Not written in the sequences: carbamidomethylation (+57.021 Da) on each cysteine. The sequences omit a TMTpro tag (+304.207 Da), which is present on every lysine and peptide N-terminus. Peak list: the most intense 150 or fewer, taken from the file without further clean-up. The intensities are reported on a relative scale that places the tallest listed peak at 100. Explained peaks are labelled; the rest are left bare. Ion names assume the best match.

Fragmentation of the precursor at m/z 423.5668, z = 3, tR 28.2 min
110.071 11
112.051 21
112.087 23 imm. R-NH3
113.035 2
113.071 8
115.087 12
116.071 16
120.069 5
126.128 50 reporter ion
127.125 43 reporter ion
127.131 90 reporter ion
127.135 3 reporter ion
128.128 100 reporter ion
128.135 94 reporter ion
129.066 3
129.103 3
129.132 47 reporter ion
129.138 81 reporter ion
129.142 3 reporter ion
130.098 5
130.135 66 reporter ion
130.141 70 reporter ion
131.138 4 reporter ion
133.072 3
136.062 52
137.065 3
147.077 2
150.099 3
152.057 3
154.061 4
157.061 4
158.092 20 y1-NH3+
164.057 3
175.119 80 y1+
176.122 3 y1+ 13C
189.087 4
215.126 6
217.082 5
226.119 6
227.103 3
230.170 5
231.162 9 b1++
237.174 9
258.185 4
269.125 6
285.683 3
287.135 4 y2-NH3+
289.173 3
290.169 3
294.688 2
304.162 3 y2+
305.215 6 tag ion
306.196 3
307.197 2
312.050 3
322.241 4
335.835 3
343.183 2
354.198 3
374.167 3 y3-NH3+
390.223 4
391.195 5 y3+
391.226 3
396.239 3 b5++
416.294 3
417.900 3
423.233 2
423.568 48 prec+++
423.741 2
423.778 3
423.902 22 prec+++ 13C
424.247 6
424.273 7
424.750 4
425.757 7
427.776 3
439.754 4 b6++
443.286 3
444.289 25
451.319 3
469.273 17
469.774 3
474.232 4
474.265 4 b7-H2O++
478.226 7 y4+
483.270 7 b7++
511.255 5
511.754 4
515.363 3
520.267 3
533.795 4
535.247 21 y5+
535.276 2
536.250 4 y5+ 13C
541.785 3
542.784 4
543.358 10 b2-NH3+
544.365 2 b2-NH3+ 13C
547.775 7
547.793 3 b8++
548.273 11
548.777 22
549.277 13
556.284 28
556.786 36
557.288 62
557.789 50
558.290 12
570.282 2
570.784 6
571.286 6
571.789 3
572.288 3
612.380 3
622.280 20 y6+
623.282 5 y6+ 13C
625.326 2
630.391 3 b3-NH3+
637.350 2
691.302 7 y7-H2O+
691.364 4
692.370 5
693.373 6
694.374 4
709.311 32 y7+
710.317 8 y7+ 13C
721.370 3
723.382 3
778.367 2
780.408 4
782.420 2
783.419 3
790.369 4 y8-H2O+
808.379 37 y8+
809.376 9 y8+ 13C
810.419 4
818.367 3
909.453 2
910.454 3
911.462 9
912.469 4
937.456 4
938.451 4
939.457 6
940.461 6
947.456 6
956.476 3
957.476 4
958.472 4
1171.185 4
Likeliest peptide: RVSSGSSER
Estimated probability: 99%
Modifications: only the fixed ones
Chemical formula: C44[13C]7H90N16[15N]2O19
Share of listed intensity explained: 59%
Protein match: Cytokine-like nuclear factor N-PAC (GLYR1, Q49A26)
Position in protein: 146-154
Observed mass: 1267.679 Da
Order taken from the database: none

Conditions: The sample under study is from Homo sapiens. The protease used was trypsin. The peptide ions were fragmented by HCD; the mass spectrometer was Orbitrap Exploris 480.